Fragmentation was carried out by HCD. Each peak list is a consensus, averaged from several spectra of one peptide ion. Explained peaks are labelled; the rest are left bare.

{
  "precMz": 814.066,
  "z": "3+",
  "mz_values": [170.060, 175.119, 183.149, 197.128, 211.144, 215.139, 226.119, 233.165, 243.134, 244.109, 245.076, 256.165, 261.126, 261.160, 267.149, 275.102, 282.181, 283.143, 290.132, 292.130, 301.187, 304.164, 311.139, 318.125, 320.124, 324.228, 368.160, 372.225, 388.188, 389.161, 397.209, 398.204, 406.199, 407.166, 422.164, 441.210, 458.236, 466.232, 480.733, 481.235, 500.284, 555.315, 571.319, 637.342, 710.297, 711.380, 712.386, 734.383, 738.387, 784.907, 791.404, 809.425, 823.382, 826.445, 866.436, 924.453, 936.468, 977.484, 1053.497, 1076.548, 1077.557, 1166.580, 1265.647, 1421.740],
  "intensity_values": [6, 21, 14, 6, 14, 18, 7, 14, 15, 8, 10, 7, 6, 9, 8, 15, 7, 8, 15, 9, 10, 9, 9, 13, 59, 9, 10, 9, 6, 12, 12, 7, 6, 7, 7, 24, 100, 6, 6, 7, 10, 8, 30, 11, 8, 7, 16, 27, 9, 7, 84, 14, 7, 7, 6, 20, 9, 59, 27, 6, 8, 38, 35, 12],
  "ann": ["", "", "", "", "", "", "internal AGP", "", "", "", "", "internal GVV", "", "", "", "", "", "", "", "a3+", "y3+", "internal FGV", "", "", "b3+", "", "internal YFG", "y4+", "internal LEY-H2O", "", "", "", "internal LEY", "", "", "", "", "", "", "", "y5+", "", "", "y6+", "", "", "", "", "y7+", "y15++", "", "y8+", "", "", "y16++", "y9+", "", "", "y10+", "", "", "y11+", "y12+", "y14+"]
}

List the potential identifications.
DGFFLEYFGVVLEDATHQAGPK, probability 0.99